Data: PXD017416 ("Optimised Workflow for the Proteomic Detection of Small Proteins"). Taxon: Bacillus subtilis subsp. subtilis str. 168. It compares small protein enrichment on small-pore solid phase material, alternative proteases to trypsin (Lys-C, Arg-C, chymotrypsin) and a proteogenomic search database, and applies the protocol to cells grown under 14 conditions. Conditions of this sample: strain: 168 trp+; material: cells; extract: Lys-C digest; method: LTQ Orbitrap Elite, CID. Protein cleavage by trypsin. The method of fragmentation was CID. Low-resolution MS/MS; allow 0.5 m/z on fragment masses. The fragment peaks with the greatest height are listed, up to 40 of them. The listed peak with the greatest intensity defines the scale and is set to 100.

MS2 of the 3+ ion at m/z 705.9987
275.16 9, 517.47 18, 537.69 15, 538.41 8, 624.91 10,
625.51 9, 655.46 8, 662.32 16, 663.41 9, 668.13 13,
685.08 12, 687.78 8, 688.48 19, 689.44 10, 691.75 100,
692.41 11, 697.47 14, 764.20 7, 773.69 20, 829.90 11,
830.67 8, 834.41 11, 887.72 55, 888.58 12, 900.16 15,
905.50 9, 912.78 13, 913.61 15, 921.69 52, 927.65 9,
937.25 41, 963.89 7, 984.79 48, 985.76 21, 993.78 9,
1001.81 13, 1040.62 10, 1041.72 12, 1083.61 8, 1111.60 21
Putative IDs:
1. [Carbamyl]-AEVDLHVFEAKEDEADQK - medium, 80%
Precursor neutral mass: 2114.974 Da
Annotated peaks:
* 275.16 = y2
* 834.41 = y7
* 517.47 = y9++
* 655.46 = y11++
* 773.69 = y13++
* 829.90 = y14++
* 887.72 = y15++
* 937.25 = y16++
* 1001.81 = y17++
* 668.13 = y17+++
* 1083.61 = b9
* 921.69 = b16++
* 697.47 = b12-H2O++